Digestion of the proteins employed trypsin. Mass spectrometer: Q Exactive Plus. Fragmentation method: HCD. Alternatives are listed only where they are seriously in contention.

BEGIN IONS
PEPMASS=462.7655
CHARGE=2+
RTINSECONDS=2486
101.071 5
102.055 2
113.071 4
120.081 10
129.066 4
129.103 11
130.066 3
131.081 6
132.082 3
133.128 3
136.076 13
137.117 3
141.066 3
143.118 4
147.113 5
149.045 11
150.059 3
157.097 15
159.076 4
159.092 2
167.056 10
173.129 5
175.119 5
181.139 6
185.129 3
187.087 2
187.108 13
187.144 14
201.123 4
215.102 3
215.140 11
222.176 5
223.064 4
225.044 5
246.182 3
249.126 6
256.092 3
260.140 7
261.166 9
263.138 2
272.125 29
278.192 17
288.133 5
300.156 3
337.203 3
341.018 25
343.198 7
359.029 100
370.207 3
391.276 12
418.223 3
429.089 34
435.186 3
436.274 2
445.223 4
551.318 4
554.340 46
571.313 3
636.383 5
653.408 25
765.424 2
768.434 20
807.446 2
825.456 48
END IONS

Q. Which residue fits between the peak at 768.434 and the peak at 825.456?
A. The step is 57.022; glycine (G) has residue mass 57.021 and matches it.

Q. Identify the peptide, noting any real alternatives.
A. VGDVYIPR[Label:13C(6)] - confident, 99%

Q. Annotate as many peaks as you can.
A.
ion	m/z
a2	129.103
imm. Y	136.076
b2	157.097
y1	181.139
DV-CO internal	187.108
DV internal	215.102
y2-NH3	261.166
VY internal	263.138
b3	272.125
y2	278.192
y3	391.276
GDVY internal	435.186
y4	554.340
y5-NH3	636.383
y5	653.408
y6	768.434
y7-H2O	807.446
y7	825.456